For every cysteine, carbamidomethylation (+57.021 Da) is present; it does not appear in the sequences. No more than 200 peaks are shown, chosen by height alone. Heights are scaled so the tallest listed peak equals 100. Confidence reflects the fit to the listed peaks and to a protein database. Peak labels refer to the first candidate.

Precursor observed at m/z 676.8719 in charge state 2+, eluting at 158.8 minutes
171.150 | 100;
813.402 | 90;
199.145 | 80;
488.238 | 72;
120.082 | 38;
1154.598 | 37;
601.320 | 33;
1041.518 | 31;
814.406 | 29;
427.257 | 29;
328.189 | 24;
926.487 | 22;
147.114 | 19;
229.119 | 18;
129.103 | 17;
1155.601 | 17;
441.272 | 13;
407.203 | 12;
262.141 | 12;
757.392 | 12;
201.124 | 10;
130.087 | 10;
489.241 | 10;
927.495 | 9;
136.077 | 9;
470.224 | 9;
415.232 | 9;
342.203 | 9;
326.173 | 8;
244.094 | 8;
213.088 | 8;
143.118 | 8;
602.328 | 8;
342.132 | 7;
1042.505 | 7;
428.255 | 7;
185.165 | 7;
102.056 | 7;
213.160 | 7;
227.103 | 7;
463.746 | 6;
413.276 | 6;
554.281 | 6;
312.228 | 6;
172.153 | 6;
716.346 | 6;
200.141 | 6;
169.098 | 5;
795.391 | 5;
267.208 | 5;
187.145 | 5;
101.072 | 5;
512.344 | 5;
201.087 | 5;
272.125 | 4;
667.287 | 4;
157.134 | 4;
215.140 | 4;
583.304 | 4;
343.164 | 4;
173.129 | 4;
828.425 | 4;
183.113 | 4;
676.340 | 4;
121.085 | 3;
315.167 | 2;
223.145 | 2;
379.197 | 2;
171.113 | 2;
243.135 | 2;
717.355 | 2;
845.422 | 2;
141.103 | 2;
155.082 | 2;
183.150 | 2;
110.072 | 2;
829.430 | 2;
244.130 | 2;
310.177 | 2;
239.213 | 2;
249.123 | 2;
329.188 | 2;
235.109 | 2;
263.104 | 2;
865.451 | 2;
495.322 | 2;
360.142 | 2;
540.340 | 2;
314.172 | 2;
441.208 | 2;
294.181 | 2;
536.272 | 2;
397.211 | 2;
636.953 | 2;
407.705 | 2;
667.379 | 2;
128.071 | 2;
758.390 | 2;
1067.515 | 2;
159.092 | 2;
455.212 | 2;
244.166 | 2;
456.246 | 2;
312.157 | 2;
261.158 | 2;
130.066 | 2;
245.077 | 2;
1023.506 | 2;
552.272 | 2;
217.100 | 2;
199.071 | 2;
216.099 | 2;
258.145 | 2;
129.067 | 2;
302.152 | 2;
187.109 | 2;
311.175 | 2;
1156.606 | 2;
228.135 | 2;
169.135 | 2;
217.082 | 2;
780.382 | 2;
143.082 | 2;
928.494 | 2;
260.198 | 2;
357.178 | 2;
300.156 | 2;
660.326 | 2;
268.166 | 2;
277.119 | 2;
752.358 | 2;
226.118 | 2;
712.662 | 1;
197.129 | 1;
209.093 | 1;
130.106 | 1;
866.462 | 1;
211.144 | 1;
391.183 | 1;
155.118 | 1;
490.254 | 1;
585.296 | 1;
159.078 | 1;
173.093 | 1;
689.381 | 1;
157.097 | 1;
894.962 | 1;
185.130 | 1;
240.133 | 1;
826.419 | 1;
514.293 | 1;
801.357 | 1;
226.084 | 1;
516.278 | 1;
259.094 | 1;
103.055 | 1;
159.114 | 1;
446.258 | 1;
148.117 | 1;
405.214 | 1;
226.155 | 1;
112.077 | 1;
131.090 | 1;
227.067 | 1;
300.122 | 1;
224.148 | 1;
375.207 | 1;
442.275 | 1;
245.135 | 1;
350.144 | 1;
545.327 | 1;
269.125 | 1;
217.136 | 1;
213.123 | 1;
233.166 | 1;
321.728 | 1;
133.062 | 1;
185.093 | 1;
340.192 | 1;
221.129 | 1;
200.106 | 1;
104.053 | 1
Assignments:
m/z 147.11: y1
m/z 262.14: y2
m/z 391.18: y3
m/z 488.24: y4
m/z 601.32: y5
m/z 716.35: y6
m/z 813.40: y7
m/z 407.20: y7^2+
m/z 926.49: y8
m/z 463.75: y8^2+
m/z 1041.52: y9
m/z 1154.60: y10
m/z 199.15: b2
m/z 312.23: b3
m/z 427.26: b4
m/z 540.34: b5
m/z 129.10: y1-H2O
m/z 130.09: y1-NH3
m/z 244.13: y2-H2O
m/z 470.22: y4-H2O
m/z 795.39: y7-H2O
m/z 1023.51: y9-H2O
m/z 171.15: a2
m/z 512.34: a5
m/z 183.15: internal-LP-CO
m/z 185.09: internal-PD-CO
m/z 185.17: internal-VL-CO
m/z 201.12: internal-LD-CO
m/z 209.09: internal-PE-H2O
m/z 211.14: internal-LP
m/z 213.09: internal-PD
m/z 213.16: internal-VL
m/z 217.08: internal-ED-CO
m/z 227.07: internal-ED-H2O
m/z 227.10: internal-PE
m/z 229.12: internal-LD
m/z 245.08: internal-ED
m/z 326.17: internal-DLP
m/z 328.19: internal-VLD
m/z 342.13: internal-PED
m/z 342.20: internal-LDL
m/z 441.27: internal-VLDL
m/z 455.21: internal-DLPE
m/z 552.27: internal-PDLPE
m/z 102.06: E immonium
m/z 130.11: y1-H2O isotope
m/z 131.09: y1-NH3 isotope
m/z 148.12: y1 isotope
m/z 172.15: a2 isotope
m/z 407.71: y7^2+ isotope
m/z 442.28: internal-VLDL isotope
m/z 489.24: y4 isotope
m/z 602.33: y5 isotope
m/z 717.36: y6 isotope
m/z 814.41: y7 isotope
m/z 927.50: y8 isotope
m/z 928.49: y8 2nd isotope
m/z 1155.60: y10 isotope
m/z 1156.61: y10 2nd isotope
Ranking:
1) VVLDLPDLPEDK [confident]
Formula: C61H101N13O21 | Precursor mass error: +4.2 ppm | Bond coverage: 10 of 11 | Observed mass: 1351.729 Da

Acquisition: Sample: Homo sapiens. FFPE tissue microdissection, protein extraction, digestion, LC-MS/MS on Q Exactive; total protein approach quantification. Sample details: material: colorectal tissue, microdissected cells (FFPE); clinical group: adenoma. Fragmented using HCD.